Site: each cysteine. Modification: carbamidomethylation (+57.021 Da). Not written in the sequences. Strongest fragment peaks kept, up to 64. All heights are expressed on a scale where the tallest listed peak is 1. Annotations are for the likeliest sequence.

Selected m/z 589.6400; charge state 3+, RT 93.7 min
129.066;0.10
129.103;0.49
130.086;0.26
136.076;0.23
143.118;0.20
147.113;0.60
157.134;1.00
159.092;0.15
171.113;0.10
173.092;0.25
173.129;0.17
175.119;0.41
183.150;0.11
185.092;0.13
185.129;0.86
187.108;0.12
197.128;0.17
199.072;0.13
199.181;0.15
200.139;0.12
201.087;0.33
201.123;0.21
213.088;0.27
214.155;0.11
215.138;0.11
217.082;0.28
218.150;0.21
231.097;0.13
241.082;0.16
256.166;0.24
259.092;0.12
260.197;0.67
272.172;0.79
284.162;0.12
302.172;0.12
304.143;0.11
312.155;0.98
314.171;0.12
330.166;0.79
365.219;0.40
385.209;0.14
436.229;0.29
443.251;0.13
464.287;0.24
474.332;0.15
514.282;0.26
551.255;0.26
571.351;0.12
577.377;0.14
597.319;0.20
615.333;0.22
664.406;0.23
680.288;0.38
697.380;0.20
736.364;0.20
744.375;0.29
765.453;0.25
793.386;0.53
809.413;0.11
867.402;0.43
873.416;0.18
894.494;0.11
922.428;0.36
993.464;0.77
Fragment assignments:
147.113	y1
218.150	y2
365.219	y3
464.287	y4
577.377	y5
664.406	y6
765.453	y7
894.494	y8
304.143	b2
514.282	b4
615.333	b5
744.375	b6
873.416	b7
129.103	y1-H2O
130.086	y1-NH3
200.139	y2-H2O
201.123	y2-NH3
597.319	b5-H2O
809.413	b7-CH4SO
284.162	int TSL-H2O
302.172	int TSL
Peptide candidates:
- M(ox)RPLTEEETSLVFAK: 0.99
Modified residues: oxidation on M1; Molecular formula: C77H127N19O26S; Calculated mass: 1765.8920 Da; Precursor error: +3.5 ppm; Share of listed intensity explained: 27%; Bond coverage: 12 of 14; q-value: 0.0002; Protein: 60S ribosome subunit biogenesis protein NIP7 homolog (C43E11.9, P91154); Location: 1-15; Taxon: Caenorhabditis elegans; Precursor neutral mass: 1765.898 Da

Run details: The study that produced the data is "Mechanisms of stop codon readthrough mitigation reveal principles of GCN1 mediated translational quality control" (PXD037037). Species in the dataset: Caenorhabditis elegans and Homo sapiens. Proteolytic enzyme: trypsin. The spectra come from Q Exactive HF, and fragmentation was by HCD.